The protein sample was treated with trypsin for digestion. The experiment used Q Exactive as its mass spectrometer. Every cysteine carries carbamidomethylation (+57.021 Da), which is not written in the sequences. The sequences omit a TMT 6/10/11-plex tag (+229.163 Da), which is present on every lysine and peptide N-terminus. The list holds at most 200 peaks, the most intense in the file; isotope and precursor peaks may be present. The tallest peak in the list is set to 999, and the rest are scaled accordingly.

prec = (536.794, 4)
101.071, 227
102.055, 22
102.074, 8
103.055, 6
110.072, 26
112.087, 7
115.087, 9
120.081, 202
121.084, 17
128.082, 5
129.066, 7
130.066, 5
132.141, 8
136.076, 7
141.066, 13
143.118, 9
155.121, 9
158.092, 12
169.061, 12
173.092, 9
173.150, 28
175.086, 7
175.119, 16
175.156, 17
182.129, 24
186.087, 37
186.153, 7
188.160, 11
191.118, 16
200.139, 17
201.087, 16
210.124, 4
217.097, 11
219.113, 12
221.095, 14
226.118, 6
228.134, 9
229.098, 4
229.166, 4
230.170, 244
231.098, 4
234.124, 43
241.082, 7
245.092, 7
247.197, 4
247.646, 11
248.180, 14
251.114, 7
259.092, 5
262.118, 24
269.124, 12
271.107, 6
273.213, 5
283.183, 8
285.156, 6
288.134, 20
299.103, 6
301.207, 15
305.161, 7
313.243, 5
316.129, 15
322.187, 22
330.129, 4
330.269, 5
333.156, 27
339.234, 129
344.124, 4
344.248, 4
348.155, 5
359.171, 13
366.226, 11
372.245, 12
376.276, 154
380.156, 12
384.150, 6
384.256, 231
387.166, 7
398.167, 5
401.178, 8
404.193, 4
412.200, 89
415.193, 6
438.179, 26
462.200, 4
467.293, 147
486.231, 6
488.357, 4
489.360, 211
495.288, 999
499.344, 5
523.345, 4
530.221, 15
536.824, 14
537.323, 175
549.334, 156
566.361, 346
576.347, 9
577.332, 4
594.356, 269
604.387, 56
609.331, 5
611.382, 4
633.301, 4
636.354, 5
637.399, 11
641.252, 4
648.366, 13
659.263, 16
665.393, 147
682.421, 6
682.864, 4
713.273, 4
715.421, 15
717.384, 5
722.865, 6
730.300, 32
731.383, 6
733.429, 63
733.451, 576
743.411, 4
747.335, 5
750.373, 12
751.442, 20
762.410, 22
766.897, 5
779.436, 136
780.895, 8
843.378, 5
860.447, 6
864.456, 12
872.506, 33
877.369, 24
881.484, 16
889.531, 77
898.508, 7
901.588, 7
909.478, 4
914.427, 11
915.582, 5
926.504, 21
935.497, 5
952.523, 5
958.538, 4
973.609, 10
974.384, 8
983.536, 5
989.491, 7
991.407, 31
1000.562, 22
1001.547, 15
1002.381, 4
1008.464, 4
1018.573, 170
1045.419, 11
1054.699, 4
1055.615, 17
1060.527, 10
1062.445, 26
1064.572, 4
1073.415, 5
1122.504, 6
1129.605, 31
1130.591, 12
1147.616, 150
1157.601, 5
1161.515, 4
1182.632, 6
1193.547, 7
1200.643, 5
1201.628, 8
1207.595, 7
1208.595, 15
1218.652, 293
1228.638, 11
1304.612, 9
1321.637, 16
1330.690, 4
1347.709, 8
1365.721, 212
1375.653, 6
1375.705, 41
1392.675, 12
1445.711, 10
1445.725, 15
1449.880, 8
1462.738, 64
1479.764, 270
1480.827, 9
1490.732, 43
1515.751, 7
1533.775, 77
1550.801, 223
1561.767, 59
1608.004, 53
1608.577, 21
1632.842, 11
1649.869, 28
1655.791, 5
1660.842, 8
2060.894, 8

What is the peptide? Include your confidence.
HQVANFAEEREDIK
Assignment confidence: very strong

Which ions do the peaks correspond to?
376.28	y1
489.36	y2
604.39	y3
733.43	y4
889.53	y5
1018.57	y6
1147.62	y7
1218.65	y8
1365.72	y9
1479.76	y10
1550.80	y11
1649.87	y12
495.29	b2
594.36	b3
665.39	b4
779.44	b5
926.50	b6
1655.79	b12
715.42	y4-H2O
872.51	y5-NH3
1000.56	y6-H2O
1001.55	y6-NH3
1129.61	y7-H2O
1130.59	y7-NH3
1200.64	y8-H2O
1201.63	y8-NH3
1347.71	y9-H2O
1462.74	y10-NH3
731.38	y10-H2O²⁺
1533.78	y11-NH3
766.90	y11-H2O²⁺
1632.84	y12-NH3
576.35	b3-H2O
577.33	b3-NH3
648.37	b4-NH3
762.41	b5-NH3
909.48	b6-NH3
339.23	a1
467.29	a2
566.36	a3
637.40	a4
751.44	a5
898.51	a6
158.09	int. AN-CO
173.09	int. AE-CO
186.09	int. AN
191.12	int. FA-CO
200.14	int. QV-CO
201.09	int. AE
219.11	int. FA
228.13	int. QV
231.10	int. EE-CO
234.12	int. NF-CO
241.08	int. EE-H2O
259.09	int. EE
262.12	int. NF
285.16	int. VAN
330.13	int. AEE
333.16	int. ANF
348.16	int. FAE
401.18	int. RED
404.19	int. ANFA
415.19	int. EER
462.20	int. NFAE
486.23	int. AEER
530.22	int. ERED
101.07	immonium Q
102.06	immonium E
110.07	immonium H
112.09	immonium R-NH3
120.08	immonium F
230.17	intact tag
102.07	immonium Q+i
121.08	immonium F+i

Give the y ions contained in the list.
y1, y2, y3, y4, y5, y6, y7, y8, y9, y10, y11 and y12.

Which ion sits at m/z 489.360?
At m/z 489.360: y2, corresponding to the last 2 residues (IK), charge 1+.

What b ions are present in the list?
b2, b3, b4, b5, b6 and b12.

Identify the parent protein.
Type VII secretion system protein EssC (essC, Q932J9), residues 1338 to 1351.